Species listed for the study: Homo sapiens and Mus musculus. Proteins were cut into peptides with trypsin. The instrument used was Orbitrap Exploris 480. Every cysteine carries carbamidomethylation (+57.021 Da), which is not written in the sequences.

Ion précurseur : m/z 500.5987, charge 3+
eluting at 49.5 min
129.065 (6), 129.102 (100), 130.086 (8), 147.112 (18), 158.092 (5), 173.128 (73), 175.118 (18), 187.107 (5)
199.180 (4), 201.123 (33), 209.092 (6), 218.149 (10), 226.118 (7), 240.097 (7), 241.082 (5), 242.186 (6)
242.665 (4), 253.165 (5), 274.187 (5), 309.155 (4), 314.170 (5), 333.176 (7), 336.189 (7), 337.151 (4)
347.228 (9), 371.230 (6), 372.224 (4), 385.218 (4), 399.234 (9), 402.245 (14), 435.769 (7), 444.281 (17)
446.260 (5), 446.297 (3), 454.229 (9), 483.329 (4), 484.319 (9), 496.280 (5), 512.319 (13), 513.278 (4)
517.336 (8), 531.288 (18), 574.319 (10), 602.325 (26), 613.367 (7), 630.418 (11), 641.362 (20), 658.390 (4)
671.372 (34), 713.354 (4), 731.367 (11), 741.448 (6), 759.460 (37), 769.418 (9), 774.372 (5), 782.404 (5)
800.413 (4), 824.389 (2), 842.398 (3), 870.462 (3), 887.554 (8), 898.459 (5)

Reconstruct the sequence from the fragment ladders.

The 3+ precursor ion, m/z 500.5987, has neutral mass 1498.774 Da.

y series, C-terminal residue first, counted from water plus a proton (19.018):
y1 175.118: +156.100 = R
y2 274.187: +99.069 = V
y3 402.245: +128.058 = Q
y4 531.288: +129.043 = E
y5 602.325: +71.037 = A
y6 731.367: +129.042 = E
Last y ion to MH+: 768.41 = an unassigned stretch

b ladder (N-terminus first), start = proton (1.007):
b 399.234: +398.227 = an unassigned stretch
b 512.319: +113.085 = L/I
b 641.362: +129.043 = E
b 769.418: +128.056 = Q
b 898.459: +129.041 = E

Partial sequence: (398.227 Da)LEQEAEQVR. L = Leu or Ile.

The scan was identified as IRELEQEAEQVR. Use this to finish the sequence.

Gap 398.227 -> IRE (398.228)
Calculated mass 1498.774 Da; observed 1498.774 Da.

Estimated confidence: confident, 99%
What each peak is:
y1-NH3	158.092
y1	175.118
b2-NH3	253.165
y2	274.187
b6++	385.218
b3	399.234
y3	402.245
b4	512.319
y4-H2O	513.278
y4	531.288
y5	602.325
a5	613.367
b5	641.362
y6-H2O	713.354
y6	731.367
b6	769.418
y7-NH3	842.398
a7	870.462
b7	898.459
Another precursor seems to contribute: IKEIAVTVK, 2+, precursor 500.82. Ions: y1 147.112, b2 242.186, y3 347.228, b3 371.230, y4 446.297, y5 517.336, y6 630.418, y7 759.460, y8 887.554